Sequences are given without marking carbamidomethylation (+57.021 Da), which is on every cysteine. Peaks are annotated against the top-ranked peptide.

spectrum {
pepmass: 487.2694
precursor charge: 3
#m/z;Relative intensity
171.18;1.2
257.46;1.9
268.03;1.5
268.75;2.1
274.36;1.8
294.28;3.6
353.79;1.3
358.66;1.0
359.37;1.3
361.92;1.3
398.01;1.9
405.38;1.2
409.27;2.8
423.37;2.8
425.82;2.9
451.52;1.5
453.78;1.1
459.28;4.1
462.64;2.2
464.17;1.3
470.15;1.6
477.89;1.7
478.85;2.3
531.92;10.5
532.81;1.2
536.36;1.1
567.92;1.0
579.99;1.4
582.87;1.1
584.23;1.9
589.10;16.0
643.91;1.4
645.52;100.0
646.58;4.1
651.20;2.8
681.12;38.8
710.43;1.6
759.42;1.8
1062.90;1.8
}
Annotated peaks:
ion	m/z
y2+ +FK	294.28
y3+ +E	423.37
y4++ +L	268.75
y6++ +KW	425.82
y8++ +PD	531.92
y9++ +N	589.10
y10++ +L	645.52
y11++ +A	681.12
Call: VALNPDKWLEFK
ID confidence: 99%
Modifications: none
Formula: C70H106N16O18
Monoisotopic mass: 1458.7871 Da
Intensity explained: 77%
Order taken from the database: P5-D6, K7-W8, F11-K12

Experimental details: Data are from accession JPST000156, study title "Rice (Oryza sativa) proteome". Source species: Oryza sativa. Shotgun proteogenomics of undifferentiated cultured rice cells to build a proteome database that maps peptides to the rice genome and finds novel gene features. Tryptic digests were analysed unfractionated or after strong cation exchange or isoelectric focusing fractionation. Recorded for this sample: material: undifferentiated cultured cells; extract: tryptic digest. Protein digestion was performed with trypsin. Spectra were acquired on LTQ Orbitrap. Fragment masses are of low resolution, good to about 0.5 m/z.